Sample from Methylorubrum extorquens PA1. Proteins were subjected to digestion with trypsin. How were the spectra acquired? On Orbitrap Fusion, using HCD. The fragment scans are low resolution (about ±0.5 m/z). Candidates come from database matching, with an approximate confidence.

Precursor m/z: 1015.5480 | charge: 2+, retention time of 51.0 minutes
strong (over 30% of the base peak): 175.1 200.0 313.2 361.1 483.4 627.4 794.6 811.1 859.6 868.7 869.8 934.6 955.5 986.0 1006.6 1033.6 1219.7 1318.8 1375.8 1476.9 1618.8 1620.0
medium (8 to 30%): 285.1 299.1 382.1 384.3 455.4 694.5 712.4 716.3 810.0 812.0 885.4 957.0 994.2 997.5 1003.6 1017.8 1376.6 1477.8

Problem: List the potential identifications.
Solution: GAAIVAATGVSVEQATKDSVR - 0.99

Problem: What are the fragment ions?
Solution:
175.1: y1
200.0: b3
285.1: a4
313.2: b4
361.1: y3
384.3: a5
455.4: a6
483.4: b6
627.4: a8
694.5: b9-H2O
712.4: b9
810.0: y16++
859.6: y17++
997.5: b12
1006.6: p-H2O++
1033.6: y9
1219.7: y11
1318.8: y12
1375.8: y13
1376.6: y13 13C
1476.9: y14
1477.8: y14 13C
1618.8: y16

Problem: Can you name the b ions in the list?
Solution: b3, b4, b6, b9 and b12.

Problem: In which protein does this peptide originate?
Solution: 2-oxoglutarate dehydrogenase E1 component (sucA, Q8KTE5), residues 112 to 132 (not unique: other genes encoding it, 2).

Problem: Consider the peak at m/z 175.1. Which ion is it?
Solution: Peak at m/z 175.1, assigned y1: the last residue (R), charge 1+.